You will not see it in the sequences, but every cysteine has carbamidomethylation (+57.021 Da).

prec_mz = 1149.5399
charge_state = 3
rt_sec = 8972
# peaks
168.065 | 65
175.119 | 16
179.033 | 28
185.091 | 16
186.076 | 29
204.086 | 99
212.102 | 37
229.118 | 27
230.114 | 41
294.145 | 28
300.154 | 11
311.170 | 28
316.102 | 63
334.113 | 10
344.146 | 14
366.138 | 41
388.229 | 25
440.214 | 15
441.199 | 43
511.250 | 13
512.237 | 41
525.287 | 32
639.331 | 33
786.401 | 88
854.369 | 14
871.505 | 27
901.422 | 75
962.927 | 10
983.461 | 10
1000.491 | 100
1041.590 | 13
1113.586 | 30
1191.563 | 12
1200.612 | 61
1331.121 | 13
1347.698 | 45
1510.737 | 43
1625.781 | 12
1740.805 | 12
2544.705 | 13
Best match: QTVEAM(ox)QTILDDLTMDDYFSIVDFNHNVR (confidence 55%); alternatively QTVEAMQTILDDLTM(ox)DDYFSIVDFNHNVR (confidence 40%)
Neutral mass: 3445.598 Da
Ion assignments under the best match:
175.12: y1+ +R
388.23: y3+ +NV
525.29: y4+ +H
639.33: y5+ +N
786.40: y6+ +F
901.42: y7+ +D
1000.49: y8+ +V
1113.59: y9+ +I
1200.61: y10+ +S
1347.70: y11+ +F
1510.74: y12+ +Y
1625.78: y13+ +D
1740.81: y14+ +D
230.11: b2+ +QT
983.46: y8-NH3+
212.10: b2-H2O+
311.17: b3-H2O+
440.21: b4-H2O+
441.20: b4-NH3+
511.25: b5-H2O+
512.24: b5-NH3+
229.12: int(VE)
300.15: int(VEA)
344.15: int(LDD)

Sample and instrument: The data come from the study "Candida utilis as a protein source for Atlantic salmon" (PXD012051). The sample was sourced from Salmo salar. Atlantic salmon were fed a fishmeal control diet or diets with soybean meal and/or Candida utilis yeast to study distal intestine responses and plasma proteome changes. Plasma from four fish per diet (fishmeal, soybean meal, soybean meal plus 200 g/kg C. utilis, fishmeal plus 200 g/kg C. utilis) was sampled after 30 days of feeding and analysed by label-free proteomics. Sample details: material: blood plasma. The peptides come from proteins digested with trypsin. Tandem mass spectra were obtained on Q Exactive.